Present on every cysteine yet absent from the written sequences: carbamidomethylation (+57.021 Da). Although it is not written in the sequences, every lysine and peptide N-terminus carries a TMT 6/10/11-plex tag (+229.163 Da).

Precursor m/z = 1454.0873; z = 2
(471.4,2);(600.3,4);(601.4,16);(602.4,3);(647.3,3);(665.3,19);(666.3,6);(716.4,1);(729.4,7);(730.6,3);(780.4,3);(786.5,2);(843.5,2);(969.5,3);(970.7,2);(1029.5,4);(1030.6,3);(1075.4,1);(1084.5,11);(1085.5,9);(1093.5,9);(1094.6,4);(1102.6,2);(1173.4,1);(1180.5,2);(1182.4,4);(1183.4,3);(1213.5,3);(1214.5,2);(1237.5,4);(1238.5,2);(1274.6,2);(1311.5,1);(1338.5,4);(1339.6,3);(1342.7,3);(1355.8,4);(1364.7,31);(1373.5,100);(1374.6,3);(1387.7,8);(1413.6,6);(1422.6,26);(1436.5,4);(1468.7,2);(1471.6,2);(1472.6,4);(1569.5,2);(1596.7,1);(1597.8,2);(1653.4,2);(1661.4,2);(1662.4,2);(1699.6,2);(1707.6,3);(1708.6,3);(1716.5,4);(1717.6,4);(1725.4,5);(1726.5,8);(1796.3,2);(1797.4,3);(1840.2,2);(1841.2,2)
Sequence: LQEEGGGS(ph)DEEETGSPSEDGM(ox)QSAR
Confidence: 0.99
Close rivals: none in contention
Molecular formula: C107[13C]4H177N31[15N]O55PS
Monoisotopic mass: 2906.1600 Da
Protein match: Periodic tryptophan protein 1 homolog (PWP1, Q13610)
Protein positions: 43-67
Taxon: Homo sapiens
Order taken from the database: L1-E3, G5-D9, P16-E18, G20-R25
Interpreted peaks: 600.3 (b(3)), 647.3 (y(6)-18), 665.3 (y(6)), 666.3 (y(6) M+1), 729.4 (b(4)), 730.6 (b(4) M+1), 780.4 (y(7)), 969.5 (b(8)-98), 970.7 (b(8)-98 M+1), 1075.4 (y(10)-18), 1084.5 (b(9)-98), 1085.5 (b(9)-98 M+1), 1093.5 (y(10)), 1094.6 (y(10) M+1), 1180.5 (y(11)), 1182.4 (b(9)), 1183.4 (b(9) M+1), 1213.5 (b(10)-98), 1214.5 (b(10)-98 M+1), 1237.5 (y(12)), 1238.5 (y(12) M+1), 1311.5 (b(10)), 1338.5 (y(13)), 1339.6 (y(13) M+1), 1342.7 (b(11)-98), 1422.6 (b(11)-18), 1471.6 (b(12)-98), 1569.5 (b(12)), 1699.6 (a(14)), 1707.6 (y(16)-18)

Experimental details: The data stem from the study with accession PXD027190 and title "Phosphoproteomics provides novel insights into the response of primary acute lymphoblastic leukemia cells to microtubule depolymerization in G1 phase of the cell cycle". The sample originates from Homo sapiens. RIPA lysis, FASP trypsin/LysC digestion, TMT10-plex labelling, TiO2 and Fe-NTA phosphopeptide enrichment, basic pH RP fractionation into 18 super-fractions, nanoLC C18, Orbitrap Fusion Lumos SPS-MS3. Conditions of this sample: strain: ALL-5 primary acute lymphoblastic leukemia cells; material: cells (G1 phase, elutriated); health: acute lymphoblastic leukemia; medium: Iscove's Modified Dulbecco's Medium with supplements; extract: phosphopeptide enriched (TiO2 and Fe-NTA). Digestion protease: trypsin. MS used: Orbitrap Fusion Lumos. Fragment masses are of low resolution, good to about 0.5 m/z.